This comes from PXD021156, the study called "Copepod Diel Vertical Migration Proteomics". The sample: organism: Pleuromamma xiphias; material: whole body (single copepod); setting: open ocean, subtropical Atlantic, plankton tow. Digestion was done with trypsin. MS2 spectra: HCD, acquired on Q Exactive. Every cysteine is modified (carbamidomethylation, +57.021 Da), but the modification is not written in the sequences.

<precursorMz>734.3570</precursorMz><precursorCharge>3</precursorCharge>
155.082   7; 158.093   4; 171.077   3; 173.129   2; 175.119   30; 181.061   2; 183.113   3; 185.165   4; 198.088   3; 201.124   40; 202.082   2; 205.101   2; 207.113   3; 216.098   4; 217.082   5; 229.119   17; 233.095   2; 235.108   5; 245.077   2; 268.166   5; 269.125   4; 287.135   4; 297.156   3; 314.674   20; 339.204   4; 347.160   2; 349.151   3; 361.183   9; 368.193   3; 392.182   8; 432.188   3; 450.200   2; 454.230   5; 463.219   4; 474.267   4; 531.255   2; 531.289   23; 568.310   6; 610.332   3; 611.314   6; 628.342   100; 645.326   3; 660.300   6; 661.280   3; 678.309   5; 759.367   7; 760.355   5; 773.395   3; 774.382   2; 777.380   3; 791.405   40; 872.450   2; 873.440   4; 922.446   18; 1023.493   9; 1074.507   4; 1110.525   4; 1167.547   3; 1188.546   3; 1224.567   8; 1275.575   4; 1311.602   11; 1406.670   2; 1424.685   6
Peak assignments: y1 (175.119), y3 (361.183), y4 (474.267), y5 (531.289), y6 (628.342), y6^2 (314.674), y7 (791.405), y8 (922.446), y9 (1023.493), y10 (1110.525), y11 (1167.547), y12 (1224.567), y13 (1311.602), y14 (1424.685), b2 (229.119), b3 (392.182), b4 (463.219), b6 (678.309), b7 (777.380), y1-NH3 (158.093), y6-H2O (610.332), y6-NH3 (611.314), y7-H2O (773.395), y7-NH3 (774.382), y14-H2O (1406.670), b6-H2O (660.300), b6-NH3 (661.280), b7-H2O (759.367), b7-NH3 (760.355), b8-H2O (872.450), b8-NH3 (873.440), b11-NH3 (1074.507), a2 (201.124), internal PG (155.082), internal NT-H2O (198.088), internal SGG (202.082), internal TM-CO (205.101), internal YA-CO (207.113), internal NT (216.098), internal TM (233.095), internal YA (235.108), internal PGI (268.166), internal ANT-H2O (269.125), internal ANT (287.135), internal PGIA (339.204), internal YAN (349.151), internal YANT (450.200), internal PGIAD (454.230)
Sequences that fit:
* DLYANTVLSGGSTMYPGIADR | secure
Modifications: none
Formula: C95H149N25O33S
Calculated monoisotopic mass: 2200.0470 Da
Precursor error: +1.0 ppm
Bonds covered: 17 of 20
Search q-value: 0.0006
Observed mass: 2200.049 Da